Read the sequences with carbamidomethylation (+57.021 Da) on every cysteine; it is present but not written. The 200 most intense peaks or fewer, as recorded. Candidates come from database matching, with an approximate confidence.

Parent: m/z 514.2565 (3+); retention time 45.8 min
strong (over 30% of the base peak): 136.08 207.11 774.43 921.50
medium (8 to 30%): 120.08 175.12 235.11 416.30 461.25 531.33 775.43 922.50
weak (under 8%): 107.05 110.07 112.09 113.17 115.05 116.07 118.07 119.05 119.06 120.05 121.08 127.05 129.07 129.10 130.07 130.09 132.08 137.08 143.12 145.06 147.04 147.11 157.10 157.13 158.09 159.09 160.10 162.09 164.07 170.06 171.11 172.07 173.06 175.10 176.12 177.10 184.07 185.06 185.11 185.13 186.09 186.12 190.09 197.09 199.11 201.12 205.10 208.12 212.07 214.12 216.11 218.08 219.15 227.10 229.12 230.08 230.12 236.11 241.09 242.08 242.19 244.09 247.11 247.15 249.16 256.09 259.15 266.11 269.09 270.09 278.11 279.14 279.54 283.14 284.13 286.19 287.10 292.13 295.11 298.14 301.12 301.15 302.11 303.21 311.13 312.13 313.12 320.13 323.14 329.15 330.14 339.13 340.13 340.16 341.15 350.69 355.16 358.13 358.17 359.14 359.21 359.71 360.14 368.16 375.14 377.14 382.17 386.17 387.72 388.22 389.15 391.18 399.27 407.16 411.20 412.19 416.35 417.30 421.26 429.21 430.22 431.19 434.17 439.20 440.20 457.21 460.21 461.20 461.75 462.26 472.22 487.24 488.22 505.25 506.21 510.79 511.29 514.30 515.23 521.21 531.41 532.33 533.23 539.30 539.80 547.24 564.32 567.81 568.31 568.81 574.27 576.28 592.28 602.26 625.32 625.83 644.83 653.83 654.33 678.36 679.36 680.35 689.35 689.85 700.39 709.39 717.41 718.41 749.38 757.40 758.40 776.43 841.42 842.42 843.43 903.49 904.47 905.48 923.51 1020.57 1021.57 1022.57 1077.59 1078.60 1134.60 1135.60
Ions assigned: 175.12 y1, 303.21 y2, 416.30 y3, 531.33 y4, 717.41 y5, 359.21 y5++, 774.43 y6, 387.72 y6++, 921.50 y7, 461.25 y7++, 1020.57 y8, 510.79 y8++, 1077.59 y9, 539.30 y9++, 1134.60 y10, 567.81 y10++, 625.32 y11++, 653.83 y12++, 689.35 y13++, 235.11 b2, 292.13 b3, 407.16 b4, 521.21 b6, 158.09 y1-NH3, 286.19 y2-NH3, 399.27 y3-NH3, 350.69 y5-NH3++, 757.40 y6-NH3, 903.49 y7-H2O, 904.47 y7-NH3, 644.83 y12-H2O++, 389.15 b4-H2O, 602.26 b7-H2O, 207.11 a2, 115.05 int(GG), 129.07 int(AG), 129.10 int(GV-CO), 145.06 int(GD-CO), 157.10 int(GV), 173.06 int(GD), 177.10 int(FG-CO), 201.12 int(DL-CO), 205.10 int(FG), 214.12 int(GGV), 219.15 int(VF-CO), 229.12 int(DL), 230.08 int(GDG), 242.19 int(LK), 244.09 int(AGD), 247.15 int(VF), 287.10 int(GDGG), 302.11 int(WD), 329.15 int(DGGV), 359.14 int(GWD), 391.18 int(FGW), 506.21 int(FGWD), 112.09 imm R-NH3, 120.08 imm F, 136.08 imm Y, 159.09 imm W, 121.08 imm F isotope, 137.08 imm Y isotope, 160.10 imm W isotope, 176.12 y1 isotope, 208.12 a2 isotope, 236.11 b2 isotope, 359.71 y5++ isotope, 360.14 int(GWD) isotope, 388.22 y6++ isotope, 417.30 y3 isotope, 461.75 y7++ isotope, 462.26 y7++ 2nd isotope, 511.29 y8++ isotope, 532.33 y4 isotope, 539.80 y9++ isotope, 568.31 y10++ isotope, 568.81 y10++ 2nd isotope, 625.83 y11++ isotope, 654.33 y12++ isotope, 689.85 y13++ isotope, 718.41 y5 isotope, 758.40 y6-NH3 isotope, 775.43 y6 isotope, 776.43 y6 2nd isotope, 905.48 y7-NH3 isotope, 922.50 y7 isotope, 923.51 y7 2nd isotope, 1021.57 y8 isotope, 1022.57 y8 2nd isotope, 1078.60 y9 isotope, 1135.60 y10 isotope
Likeliest peptide: YAGDGGVFGWDLKR
Probability: 99%
Elemental formula: C71H101N19O20; Theoretical neutral mass: 1539.7470 Da; Precursor error: +0.4 ppm; Share of listed intensity explained: 79%; Precursor neutral mass: 1539.748 Da; Order not fixed by the main ion series: none

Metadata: Organism(s): Fusarium graminearum. The study characterises heat shock-induced stress granule-like structures in the wheat pathogen Fusarium graminearum, using purification followed by RNA-seq and proteomics. Proteins in the stress granule-enriched fraction were compared with whole-cell lysate under heat shock to find putative stress granule components, such as the mRNA export factor FgYra1. Stress granule-enriched fraction separated by SDS-PAGE; bands excised and trypsin digested; EASY-nLC-1000 with PepMap C18, 90 min gradient; Q Exactive, positive mode, data-dependent top-10 HCD. Sample conditions: extract: stress granule-enriched fraction. Cleaved with trypsin. Source instrument: Q Exactive.